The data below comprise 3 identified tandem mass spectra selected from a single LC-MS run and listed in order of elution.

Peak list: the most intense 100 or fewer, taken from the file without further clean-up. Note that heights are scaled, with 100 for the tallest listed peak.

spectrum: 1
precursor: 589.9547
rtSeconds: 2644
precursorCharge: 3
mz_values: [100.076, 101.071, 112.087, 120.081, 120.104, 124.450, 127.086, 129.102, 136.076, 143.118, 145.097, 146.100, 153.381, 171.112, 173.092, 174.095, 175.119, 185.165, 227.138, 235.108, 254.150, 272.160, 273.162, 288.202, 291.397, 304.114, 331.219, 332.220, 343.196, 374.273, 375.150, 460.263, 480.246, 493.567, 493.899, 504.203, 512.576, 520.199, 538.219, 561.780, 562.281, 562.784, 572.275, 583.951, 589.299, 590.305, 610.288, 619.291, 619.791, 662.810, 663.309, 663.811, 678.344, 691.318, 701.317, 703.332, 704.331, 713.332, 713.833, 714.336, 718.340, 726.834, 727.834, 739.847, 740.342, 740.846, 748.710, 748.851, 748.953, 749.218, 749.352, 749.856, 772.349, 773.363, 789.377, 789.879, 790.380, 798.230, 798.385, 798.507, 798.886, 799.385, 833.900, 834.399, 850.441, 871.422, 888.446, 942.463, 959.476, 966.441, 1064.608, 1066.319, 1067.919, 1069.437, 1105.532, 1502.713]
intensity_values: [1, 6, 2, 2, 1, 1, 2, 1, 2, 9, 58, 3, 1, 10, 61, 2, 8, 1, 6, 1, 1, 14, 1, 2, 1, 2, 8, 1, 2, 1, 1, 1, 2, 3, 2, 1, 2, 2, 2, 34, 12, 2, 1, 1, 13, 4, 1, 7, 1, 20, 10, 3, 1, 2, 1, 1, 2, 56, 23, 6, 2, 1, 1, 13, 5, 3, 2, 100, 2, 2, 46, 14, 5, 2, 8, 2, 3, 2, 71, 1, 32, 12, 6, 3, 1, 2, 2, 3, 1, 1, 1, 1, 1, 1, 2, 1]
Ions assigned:
y13++: 748.851
y14++: 798.385
b2: 173.092
a2: 145.097
y12++: 713.332
y13++ isotope: 749.352
y9++: 561.780
y14++ isotope: 798.886
y12++ isotope: 713.833
y11++: 662.810
b3: 272.160
y13++ 2nd isotope: 749.856
y13-H2O++: 739.847
y14++ 2nd isotope: 799.385
y9++ isotope: 562.281
y11++ isotope: 663.309
internal-AV: 171.112
internal-AV-CO: 143.118
y6: 789.377
y1: 175.119
y2: 331.219
y10++: 619.291
y12++ 2nd isotope: 714.336
y15++: 833.900
y6-NH3: 772.349
y13-H2O++ isotope: 740.342
y15++ isotope: 834.399
y6 isotope: 790.380
a2 isotope: 146.100
y13-H2O++ 2nd isotope: 740.846
y11++ 2nd isotope: 663.811
y8-NH3: 942.463
y5: 718.340
Imm-Y: 136.076
y9++ 2nd isotope: 562.784
b4: 343.196
b2 isotope: 174.095
Imm-R-NH3: 112.087
y9-NH3: 1105.532
y7: 888.446
y7-NH3: 871.422
internal-TSD: 304.114
y12-H2O++: 704.331
y8++: 480.246
y10++ isotope: 619.791
internal-YA: 235.108
internal-ATSD: 375.150
y8: 959.476
y5-NH3: 701.317
y3: 460.263
y10-H2O++: 610.288
precursor-H2O+++: 583.951
y4-NH3: 572.275
y2 isotope: 332.220
b3-H2O: 254.150
b3 isotope: 273.162
First choice: TAVATSDYAVAEEERR, almost certain, 99%

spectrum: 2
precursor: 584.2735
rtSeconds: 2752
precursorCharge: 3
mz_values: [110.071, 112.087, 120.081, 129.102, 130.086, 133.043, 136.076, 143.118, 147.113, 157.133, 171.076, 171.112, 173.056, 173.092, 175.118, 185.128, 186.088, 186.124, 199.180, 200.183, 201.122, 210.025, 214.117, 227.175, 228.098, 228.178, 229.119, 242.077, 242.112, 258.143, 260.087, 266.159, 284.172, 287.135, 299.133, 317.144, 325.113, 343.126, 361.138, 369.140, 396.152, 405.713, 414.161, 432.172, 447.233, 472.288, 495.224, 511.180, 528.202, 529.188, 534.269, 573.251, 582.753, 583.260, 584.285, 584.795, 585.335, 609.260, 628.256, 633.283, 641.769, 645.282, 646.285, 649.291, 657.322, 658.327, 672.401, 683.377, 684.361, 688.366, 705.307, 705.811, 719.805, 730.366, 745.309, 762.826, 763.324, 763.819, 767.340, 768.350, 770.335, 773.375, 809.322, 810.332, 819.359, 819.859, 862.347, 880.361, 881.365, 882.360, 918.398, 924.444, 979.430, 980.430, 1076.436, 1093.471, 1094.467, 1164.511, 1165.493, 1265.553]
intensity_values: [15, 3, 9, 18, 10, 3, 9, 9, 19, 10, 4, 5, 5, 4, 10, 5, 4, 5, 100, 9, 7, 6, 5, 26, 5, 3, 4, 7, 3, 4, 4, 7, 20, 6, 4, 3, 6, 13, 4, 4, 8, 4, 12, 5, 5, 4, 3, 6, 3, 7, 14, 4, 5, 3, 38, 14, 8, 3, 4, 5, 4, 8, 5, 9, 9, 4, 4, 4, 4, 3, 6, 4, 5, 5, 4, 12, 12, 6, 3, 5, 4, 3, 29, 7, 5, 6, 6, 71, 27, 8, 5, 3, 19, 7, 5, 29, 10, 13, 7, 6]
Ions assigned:
a2: 199.180
y7: 880.361
y6: 809.322
y9: 1093.471
y7 isotope: 881.365
b2: 227.175
y2: 284.172
y1: 147.113
y8: 979.430
y1-H2O: 129.102
Imm-H: 110.071
y4: 534.269
y10: 1164.511
y14++: 762.826
y14++ isotope: 763.324
y1-NH3: 130.086
y9 isotope: 1094.467
Imm-Y: 136.076
internal-VA-CO: 143.118
y5: 649.291
a2 isotope: 200.183
y2-H2O: 266.159
y6 isotope: 810.332
internal-DGS-H2O: 242.077
y8 isotope: 980.430
internal-LD-CO: 201.122
y13++: 705.307
internal-TAN: 287.135
y7-H2O: 862.347
y11: 1265.553
y14++ 2nd isotope: 763.819
y15++ isotope: 819.859
y3: 447.233
internal-VA: 171.112
y9-NH3: 1076.436
internal-NV-CO: 186.124
y11++: 633.283
internal-DG: 173.056
internal-NV: 214.117
y15++: 819.359
y7-NH3++: 432.172
y13++ isotope: 705.811
internal-LD: 229.119
internal-DGST: 361.138
internal-DGS: 260.087
internal-TA: 173.092
internal-AN: 186.088
Imm-C(cam): 133.043
internal-GSTA: 317.144
b2 isotope: 228.178
First choice: ILDGSTANVAC(+57.02)DSYHK, almost certain, 99%

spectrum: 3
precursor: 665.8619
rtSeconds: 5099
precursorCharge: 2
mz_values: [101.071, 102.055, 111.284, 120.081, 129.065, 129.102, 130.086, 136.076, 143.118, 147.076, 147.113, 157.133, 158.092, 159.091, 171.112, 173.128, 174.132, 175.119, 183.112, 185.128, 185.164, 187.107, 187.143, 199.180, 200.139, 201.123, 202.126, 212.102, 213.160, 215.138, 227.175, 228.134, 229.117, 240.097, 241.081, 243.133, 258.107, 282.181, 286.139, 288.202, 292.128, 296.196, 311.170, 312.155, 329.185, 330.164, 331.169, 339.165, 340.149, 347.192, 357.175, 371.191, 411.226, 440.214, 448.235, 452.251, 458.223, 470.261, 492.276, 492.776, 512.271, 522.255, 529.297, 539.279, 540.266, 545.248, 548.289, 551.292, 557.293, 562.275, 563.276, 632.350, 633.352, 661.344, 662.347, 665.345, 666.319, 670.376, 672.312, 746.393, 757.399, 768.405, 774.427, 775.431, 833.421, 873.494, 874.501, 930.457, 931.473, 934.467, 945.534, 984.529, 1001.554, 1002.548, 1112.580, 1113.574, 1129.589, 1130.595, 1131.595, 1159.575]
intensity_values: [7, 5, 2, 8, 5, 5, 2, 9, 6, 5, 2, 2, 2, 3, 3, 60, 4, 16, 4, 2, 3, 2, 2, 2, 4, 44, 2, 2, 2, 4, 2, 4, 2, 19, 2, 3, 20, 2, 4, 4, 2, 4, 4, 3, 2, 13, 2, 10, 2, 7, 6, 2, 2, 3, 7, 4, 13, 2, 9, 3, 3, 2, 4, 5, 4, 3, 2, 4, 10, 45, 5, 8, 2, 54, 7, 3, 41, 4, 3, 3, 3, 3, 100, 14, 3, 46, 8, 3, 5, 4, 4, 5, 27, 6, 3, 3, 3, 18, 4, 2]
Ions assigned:
y6: 774.427
a2: 173.128
y5: 661.344
y7: 873.494
y4: 562.275
b2: 201.123
y8: 1001.554
internal-EQ: 258.107
internal-EQ-H2O: 240.097
y9: 1130.595
y1: 175.119
y6 isotope: 775.431
b3: 330.164
b4: 458.223
internal-EQV-H2O: 339.165
b5: 557.293
y7 isotope: 874.501
y3: 448.235
y5 isotope: 662.347
Imm-Q: 101.071
internal-EQV: 357.175
y8 isotope: 1002.548
b5-H2O: 539.279
y4 isotope: 563.276
Imm-E: 102.055
y8-NH3: 984.529
b5-NH3: 540.266
b6: 670.376
y9 isotope: 1131.595
internal-QV: 228.134
b2-H2O: 183.112
internal-QV-CO: 200.139
y2: 288.202
a5: 529.297
internal-LE-CO: 215.138
a2 isotope: 174.132
b3-H2O: 312.155
internal-LE: 243.133
y9-H2O: 1112.580
b4-H2O: 440.214
y4-NH3: 545.248
y6-NH3: 757.399
internal-VL-CO: 185.164
y9-H2O isotope: 1113.574
internal-LEQ: 371.191
internal-LEQV: 470.261
internal-VL: 213.160
b3 isotope: 331.169
b2 isotope: 202.126
y1-NH3: 158.092
First choice: SLEQVLVNC(+57.02)LR, almost certain, 99%

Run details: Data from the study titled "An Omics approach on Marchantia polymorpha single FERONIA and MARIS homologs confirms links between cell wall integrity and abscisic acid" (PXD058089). Sample from Marchantia polymorpha. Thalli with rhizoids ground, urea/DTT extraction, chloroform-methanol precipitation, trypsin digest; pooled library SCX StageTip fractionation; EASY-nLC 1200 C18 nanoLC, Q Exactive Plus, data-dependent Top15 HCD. Recorded for this sample: run type: fraction series; material: thallus with rhizoids; pooled conditions: Tak-1, Tak-2, Mpfer-1, Mpmri-1; extract: strong cation exchange fractionation; fraction: SCX fraction 7. Enzyme: trypsin. Acquired on Q Exactive Plus with HCD.